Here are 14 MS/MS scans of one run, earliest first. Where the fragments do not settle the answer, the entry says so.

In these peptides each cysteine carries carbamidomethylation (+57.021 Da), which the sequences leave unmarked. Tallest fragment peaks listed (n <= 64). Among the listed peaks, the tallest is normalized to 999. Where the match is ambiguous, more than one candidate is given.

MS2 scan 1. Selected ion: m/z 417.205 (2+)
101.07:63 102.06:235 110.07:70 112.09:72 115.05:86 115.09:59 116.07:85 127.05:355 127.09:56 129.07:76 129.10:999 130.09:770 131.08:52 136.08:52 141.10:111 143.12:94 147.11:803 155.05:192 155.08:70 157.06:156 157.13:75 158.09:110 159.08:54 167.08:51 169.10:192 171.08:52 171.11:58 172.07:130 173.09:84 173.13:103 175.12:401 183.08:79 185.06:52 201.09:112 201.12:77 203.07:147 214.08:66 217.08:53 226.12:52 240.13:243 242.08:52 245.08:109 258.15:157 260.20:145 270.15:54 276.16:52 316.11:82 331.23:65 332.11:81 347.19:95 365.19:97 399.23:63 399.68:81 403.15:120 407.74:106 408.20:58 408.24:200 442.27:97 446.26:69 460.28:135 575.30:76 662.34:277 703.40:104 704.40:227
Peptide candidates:
1. GNSDEAIK, probability 98%
Mods: none
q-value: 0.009
Assigned peaks: y1-H2O (129.10) | y1 (147.11) | y1-NH3 (130.09) | y6 (662.34) | imm(E) (102.06) | b2-NH3 (155.05) | y2 (260.20) | y4 (460.28) | b2 (172.07) | SDEA internal (403.15) | y4-H2O (442.27) | DEA internal (316.11) | SDE internal (332.11) | y5 (575.30) | y3 (331.23) | precursor-H2O 2+ (408.20) | b3-NH3 (242.08)

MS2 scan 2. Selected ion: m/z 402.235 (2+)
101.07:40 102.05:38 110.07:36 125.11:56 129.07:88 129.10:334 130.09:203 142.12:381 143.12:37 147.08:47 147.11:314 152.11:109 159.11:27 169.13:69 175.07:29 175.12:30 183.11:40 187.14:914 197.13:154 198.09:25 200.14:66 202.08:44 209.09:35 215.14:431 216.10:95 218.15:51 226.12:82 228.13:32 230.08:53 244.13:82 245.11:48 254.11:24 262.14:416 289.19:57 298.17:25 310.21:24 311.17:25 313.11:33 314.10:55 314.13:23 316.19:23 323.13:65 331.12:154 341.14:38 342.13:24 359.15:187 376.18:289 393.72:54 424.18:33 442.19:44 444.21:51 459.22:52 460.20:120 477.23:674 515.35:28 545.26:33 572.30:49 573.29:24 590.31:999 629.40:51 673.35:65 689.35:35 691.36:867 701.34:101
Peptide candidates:
1. SSNIIAAK, probability 70%
Assigned peaks: y1-H2O (129.10) | y1 (147.11) | y1-NH3 (130.09) | y2-H2O (200.14) | y3 (289.19) | precursor-NH3 2+ (393.72) | y6 (629.40) | y2 (218.15) | a2 (147.08) | b2 (175.07) | y5 (515.35)

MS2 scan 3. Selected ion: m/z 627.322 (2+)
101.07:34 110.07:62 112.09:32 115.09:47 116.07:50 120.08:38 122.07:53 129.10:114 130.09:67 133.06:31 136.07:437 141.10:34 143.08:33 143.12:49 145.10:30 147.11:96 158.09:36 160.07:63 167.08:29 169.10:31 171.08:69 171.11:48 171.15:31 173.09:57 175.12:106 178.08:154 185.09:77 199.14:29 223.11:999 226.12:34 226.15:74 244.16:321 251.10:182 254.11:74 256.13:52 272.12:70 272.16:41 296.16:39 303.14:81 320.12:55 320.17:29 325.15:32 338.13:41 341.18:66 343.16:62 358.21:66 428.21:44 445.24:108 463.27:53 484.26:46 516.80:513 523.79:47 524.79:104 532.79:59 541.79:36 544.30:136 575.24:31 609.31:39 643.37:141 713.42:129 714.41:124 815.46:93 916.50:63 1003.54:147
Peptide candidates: unknown

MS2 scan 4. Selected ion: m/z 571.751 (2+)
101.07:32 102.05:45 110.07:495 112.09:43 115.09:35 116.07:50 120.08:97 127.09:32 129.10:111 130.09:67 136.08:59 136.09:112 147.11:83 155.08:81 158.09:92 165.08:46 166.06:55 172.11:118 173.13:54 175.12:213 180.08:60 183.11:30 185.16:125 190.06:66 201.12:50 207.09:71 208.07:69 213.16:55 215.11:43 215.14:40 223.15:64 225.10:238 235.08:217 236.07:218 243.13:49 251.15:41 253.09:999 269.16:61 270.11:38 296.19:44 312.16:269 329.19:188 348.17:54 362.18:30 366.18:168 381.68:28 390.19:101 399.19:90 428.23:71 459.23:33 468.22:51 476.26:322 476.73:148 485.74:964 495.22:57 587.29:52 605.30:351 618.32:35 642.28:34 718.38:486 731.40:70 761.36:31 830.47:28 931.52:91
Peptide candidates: no peptide assigned

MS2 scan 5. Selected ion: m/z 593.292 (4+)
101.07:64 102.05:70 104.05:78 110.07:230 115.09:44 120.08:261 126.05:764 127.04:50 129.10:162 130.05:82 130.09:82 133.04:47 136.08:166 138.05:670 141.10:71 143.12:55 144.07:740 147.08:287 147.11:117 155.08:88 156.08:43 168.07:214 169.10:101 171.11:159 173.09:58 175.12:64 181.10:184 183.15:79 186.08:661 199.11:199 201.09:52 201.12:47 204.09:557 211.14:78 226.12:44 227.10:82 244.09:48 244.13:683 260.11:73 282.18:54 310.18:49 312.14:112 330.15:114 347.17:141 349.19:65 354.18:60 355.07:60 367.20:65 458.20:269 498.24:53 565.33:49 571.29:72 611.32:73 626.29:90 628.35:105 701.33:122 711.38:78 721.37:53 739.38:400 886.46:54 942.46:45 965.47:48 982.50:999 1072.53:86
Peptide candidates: no reliable match

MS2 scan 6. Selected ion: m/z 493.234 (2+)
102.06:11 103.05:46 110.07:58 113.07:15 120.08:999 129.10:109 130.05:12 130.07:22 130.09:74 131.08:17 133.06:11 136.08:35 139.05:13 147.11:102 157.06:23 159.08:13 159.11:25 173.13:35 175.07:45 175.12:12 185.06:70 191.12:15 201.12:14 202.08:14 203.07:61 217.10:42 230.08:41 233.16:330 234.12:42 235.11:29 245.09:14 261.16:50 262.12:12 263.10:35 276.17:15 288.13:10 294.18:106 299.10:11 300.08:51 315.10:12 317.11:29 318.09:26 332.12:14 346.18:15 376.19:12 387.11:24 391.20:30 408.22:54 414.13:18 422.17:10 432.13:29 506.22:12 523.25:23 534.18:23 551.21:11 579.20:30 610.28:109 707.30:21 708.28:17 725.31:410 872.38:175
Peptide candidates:
1. LFDSDNFK, probability 99%
Mods: none
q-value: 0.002
Assigned peaks: imm(F) (120.08) | y6 (725.31) | a2 (233.16) | y7 (872.38) | y1-H2O (129.10) | y5 (610.28) | y2 (294.18) | y1 (147.11) | y1-NH3 (130.09) | DS-H2O internal (185.06) | DS internal (203.07) | y3 (408.22) | DSD-H2O internal (300.08) | b2 (261.16) | DS-CO internal (175.07) | NF-CO internal (234.12) | DN internal (230.08) | FD internal (263.10) | y3-NH3 (391.20) | DSDN internal (432.13) | FD-CO internal (235.11) | SDN internal (317.11) | DSD internal (318.09) | y4 (523.25) | y6-H2O (707.30) | y6-NH3 (708.28) | y2-H2O (276.17) | DN-CO internal (202.08) | NF internal (262.12) | y4-NH3 (506.22) | b3 (376.19) | SDN-H2O internal (299.10)

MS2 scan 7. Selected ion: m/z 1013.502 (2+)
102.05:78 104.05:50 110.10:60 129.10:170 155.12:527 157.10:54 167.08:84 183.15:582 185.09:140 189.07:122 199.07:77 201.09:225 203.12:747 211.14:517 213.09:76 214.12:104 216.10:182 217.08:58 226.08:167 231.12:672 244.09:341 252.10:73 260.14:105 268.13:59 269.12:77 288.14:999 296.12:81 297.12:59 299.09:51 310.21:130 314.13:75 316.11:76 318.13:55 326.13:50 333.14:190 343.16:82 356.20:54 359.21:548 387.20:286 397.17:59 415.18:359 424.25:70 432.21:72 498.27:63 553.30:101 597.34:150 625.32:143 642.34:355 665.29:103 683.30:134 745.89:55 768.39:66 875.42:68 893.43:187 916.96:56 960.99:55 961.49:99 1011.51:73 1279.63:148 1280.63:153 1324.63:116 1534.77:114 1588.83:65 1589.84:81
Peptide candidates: not identified

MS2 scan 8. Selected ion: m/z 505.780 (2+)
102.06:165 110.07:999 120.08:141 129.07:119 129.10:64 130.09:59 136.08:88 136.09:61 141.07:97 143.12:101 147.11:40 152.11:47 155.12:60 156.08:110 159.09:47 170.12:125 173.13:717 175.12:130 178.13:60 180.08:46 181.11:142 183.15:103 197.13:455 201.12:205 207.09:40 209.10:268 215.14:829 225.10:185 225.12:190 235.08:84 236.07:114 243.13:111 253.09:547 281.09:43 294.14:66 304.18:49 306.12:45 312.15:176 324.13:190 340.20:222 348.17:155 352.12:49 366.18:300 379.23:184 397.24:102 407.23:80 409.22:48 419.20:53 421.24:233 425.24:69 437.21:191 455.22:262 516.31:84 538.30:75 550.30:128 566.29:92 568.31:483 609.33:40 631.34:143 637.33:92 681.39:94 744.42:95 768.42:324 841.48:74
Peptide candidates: not identified

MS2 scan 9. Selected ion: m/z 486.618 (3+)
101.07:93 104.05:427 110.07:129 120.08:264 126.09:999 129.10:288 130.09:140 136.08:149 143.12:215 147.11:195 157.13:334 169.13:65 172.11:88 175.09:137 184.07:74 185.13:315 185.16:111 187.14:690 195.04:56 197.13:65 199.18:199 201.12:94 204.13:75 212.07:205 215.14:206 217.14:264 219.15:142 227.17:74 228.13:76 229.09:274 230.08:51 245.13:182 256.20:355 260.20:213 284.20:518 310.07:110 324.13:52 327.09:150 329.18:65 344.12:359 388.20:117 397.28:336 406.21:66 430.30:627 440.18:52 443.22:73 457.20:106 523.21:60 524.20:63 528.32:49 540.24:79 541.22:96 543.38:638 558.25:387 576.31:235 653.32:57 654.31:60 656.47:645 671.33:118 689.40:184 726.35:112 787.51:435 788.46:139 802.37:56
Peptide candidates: unidentified

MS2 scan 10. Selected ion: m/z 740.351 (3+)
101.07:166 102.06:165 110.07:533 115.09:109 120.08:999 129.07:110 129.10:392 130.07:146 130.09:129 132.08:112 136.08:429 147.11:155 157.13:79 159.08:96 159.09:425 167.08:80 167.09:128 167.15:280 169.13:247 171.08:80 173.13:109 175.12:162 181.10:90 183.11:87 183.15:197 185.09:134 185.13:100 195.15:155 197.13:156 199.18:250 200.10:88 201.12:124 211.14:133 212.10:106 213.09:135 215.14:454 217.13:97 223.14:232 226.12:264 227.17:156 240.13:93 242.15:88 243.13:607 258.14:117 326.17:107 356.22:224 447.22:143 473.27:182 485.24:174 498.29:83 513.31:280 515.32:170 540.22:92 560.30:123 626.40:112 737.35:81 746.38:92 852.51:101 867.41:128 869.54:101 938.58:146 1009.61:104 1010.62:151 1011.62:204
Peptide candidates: unassigned
Several fragments fit a peptide of similar m/z: LELIAAQIIPQIR [z=2] - y1 (175.12) | b2 (243.13) | b3 (356.22) | y4 (513.31) | y5 (626.40) | b8 (852.51) | y8 (938.58) | y9 (1009.61)

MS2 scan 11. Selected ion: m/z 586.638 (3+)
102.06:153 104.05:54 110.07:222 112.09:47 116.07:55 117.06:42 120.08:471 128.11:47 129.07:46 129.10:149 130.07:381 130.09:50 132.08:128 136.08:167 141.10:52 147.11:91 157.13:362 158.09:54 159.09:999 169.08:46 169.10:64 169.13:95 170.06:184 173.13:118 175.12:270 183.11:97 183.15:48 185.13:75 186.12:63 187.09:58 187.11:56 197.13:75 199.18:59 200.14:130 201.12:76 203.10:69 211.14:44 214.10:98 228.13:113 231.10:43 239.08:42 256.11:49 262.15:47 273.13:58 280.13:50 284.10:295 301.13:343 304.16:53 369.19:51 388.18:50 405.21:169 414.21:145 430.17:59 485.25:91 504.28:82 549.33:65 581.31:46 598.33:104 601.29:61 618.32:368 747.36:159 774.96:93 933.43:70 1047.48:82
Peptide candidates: not identified

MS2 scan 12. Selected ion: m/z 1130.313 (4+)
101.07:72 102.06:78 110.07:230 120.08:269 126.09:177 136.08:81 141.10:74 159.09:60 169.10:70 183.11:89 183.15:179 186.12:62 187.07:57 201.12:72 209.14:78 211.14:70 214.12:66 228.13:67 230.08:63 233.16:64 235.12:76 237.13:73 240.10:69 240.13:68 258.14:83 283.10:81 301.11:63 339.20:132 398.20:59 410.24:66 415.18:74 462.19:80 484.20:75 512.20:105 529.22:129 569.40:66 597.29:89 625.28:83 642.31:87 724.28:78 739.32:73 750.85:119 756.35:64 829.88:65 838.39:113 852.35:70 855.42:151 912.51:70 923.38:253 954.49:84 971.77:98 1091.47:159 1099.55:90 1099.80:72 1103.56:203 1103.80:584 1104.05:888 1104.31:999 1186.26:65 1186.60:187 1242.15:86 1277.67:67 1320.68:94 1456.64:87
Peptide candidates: unidentified

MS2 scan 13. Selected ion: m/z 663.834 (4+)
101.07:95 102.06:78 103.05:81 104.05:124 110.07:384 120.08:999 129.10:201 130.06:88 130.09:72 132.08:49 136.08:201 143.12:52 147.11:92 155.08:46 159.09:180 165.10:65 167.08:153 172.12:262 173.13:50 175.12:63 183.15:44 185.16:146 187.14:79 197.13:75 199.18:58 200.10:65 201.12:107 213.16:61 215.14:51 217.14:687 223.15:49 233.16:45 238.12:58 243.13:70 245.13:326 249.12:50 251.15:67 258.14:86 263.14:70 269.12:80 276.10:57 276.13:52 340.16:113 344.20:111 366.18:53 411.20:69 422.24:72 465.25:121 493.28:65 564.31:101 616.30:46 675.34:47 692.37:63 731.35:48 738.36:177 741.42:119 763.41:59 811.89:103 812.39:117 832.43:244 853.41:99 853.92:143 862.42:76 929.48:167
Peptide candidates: not identified

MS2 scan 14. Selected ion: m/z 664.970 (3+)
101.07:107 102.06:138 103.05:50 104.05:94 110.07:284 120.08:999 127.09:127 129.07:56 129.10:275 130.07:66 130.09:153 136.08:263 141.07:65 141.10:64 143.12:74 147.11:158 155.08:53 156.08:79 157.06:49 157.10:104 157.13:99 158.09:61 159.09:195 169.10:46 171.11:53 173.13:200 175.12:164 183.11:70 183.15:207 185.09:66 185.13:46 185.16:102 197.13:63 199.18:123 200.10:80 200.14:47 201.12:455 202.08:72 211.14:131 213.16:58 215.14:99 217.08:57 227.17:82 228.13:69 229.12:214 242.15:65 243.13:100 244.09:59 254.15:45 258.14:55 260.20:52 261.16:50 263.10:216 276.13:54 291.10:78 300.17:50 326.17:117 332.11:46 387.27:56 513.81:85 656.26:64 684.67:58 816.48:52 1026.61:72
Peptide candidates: not identified

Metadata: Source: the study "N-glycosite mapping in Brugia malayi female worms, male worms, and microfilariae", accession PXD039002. The sample was obtained from Brugia malayi. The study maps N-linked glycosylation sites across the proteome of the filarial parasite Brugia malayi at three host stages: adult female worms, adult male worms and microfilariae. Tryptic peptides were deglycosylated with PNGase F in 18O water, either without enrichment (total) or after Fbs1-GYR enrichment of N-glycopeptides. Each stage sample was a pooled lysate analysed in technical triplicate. The sample: material: microfilariae; time: microfilariae; treatment: PNGase F deglycosylation in 18O water; extract: total tryptic peptides (no enrichment). Enzyme: trypsin. The spectra come from Q Exactive, and fragmentation was by HCD.